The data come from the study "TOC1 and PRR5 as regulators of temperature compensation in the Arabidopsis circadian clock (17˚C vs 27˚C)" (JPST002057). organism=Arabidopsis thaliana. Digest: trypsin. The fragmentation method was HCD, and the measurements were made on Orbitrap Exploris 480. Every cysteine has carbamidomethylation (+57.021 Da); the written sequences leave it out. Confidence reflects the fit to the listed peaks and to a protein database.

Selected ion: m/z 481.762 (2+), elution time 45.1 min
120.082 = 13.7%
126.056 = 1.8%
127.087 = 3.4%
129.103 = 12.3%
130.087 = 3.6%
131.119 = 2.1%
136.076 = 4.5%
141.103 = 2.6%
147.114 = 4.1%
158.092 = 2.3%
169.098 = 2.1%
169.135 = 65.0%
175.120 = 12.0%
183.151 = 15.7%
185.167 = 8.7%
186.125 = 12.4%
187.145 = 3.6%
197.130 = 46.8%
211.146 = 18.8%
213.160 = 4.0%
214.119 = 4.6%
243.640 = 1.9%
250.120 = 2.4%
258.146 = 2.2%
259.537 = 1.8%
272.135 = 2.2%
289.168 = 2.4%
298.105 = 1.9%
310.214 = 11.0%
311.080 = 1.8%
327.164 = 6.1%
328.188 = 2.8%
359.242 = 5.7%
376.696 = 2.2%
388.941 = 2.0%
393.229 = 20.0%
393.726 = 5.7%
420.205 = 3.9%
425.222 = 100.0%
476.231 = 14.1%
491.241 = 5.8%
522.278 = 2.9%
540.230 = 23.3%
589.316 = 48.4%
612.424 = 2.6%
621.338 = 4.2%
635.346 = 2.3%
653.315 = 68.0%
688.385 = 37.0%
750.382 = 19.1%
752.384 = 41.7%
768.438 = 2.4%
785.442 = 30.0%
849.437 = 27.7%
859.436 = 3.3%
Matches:
  IPVIM(+15.99)MSR	70%
  IPVIMM(+15.99)SR	30%
These differ only in where the modification sits.
Ion assignments (top candidate): 425.222 y7²⁺, 653.315 y5, 169.135 internal PV-CO, 589.316 y5-CH4SO, 197.130 internal PV, 752.384 y6, 688.385 y6-CH4SO, 785.442 y7-CH4SO, 849.437 y7, 540.230 y4, 211.146 b2, 183.151 a2, 476.231 y4-CH4SO, 175.120 y1, 310.214 b3, 185.167 internal VI-CO, 327.164 y5²⁺, 491.241 internal VIM(+15.99)M, 213.160 internal VI, 158.092 y1-NH3, 376.696 y6²⁺